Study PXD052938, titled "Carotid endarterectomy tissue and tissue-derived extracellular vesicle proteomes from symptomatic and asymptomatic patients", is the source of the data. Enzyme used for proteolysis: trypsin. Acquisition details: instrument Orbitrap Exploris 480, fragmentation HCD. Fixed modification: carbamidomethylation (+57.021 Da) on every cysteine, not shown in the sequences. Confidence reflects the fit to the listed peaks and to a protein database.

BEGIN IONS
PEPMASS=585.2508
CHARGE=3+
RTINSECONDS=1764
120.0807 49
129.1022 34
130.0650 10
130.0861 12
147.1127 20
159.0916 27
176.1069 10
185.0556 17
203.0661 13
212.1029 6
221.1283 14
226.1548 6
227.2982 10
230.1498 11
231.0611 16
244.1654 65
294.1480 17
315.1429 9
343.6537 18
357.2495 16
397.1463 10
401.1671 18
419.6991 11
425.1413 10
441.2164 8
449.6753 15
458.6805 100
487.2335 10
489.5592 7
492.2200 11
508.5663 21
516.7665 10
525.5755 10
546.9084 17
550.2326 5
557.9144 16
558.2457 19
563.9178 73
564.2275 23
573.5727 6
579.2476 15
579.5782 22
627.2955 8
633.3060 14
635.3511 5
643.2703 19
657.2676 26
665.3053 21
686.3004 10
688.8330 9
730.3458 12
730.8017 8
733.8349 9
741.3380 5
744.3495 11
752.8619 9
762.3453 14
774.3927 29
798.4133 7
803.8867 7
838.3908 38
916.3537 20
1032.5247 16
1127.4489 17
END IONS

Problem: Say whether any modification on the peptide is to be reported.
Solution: Yes - deamidation on N1 and oxidation on M13.

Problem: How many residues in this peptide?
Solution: The peptide is 14 residues long.

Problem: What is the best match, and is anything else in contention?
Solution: N[Deamidated]DGHYRGDPNWFM[Oxidation]K - 95%

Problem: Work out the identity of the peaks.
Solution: y(1) (147.11); y(2) (294.15); y(3) (441.22); y(4) (627.30); y(5) (741.34); y(6) (838.39); y(6)++ (419.70); y(10)++ (665.31); y(11)++ (733.83); y(11)+++ (489.56); y(12)++ (762.35); y(12)+++ (508.57); y(13)+++ (546.91); b(2) (231.06); b(4) (425.14); b(7)++ (401.17); b(8) (916.35); b(8)++ (458.68); b(10) (1127.45); b(10)++ (564.23); b(11)++ (657.27); b(12)++ (730.80); y(1)-H2O (129.10); y(1)-NH3 (130.09); y(2)-CH4SO (230.15); y(6)-CH4SO (774.39); y(10)-CH4SO++ (633.31); y(12)-CH4SO++ (730.35); b(8)-H2O++ (449.68); a(2) (203.07); a(4) (397.15); precursor-CH4SO+++ (563.92); precursor-H2O+++ (579.25); precursor-NH3+++ (579.58); int(PN) (212.10); int(YRGD) (492.22); F immonium (120.08); W immonium (159.09)